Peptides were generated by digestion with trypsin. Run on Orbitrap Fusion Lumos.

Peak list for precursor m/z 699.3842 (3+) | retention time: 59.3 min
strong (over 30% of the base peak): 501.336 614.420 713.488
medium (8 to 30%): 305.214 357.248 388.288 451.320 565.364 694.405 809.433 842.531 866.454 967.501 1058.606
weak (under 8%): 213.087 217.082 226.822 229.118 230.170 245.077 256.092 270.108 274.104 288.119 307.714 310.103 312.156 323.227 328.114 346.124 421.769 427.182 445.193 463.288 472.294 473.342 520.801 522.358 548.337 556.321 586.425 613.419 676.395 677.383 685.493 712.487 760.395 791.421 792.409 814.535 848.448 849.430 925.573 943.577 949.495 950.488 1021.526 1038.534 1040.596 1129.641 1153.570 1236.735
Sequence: (+304.21)-PVIVETDATGDENK(+304.21)
Est. probability: 99%
Modified residues: a TMTpro tag on the N-terminus and a TMTpro tag on K14; Monoisotopic mass: 2095.1294 Da; Precursor error: +0.6 ppm; Matched intensity: 81%; Backbone bonds with an ion: 12 of 13; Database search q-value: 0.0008; Neutral mass: 2095.131 Da; Residues the ladder does not order: P1-V2
Peak labels:
614.42  b3
713.49  b4
501.34  b2
565.36  y2
451.32  y1
866.45  y5
842.53  b5
694.41  y3
809.43  y4
1058.61  b7
305.21  whole tag
967.50  y6
586.43  a3
473.34  a2
229.12  int. VE
328.11  int. ETD-18
676.40  y3-18
217.08  int. TD
288.12  int. TDA
274.10  int. TGD
548.34  y2-17
1129.64  b8
943.58  b6
849.43  y5-17
245.08  int. DE
1038.53  y7
346.12  int. ETD
685.49  a4
445.19  int. VETD
848.45  y5-18
677.38  y3-17
1040.60  b7-18
270.11  int. TDA-18
925.57  b6-18
1153.57  y8
949.50  y6-18
814.54  a5
256.09  int. TGD-18
792.41  y4-17
791.42  y4-18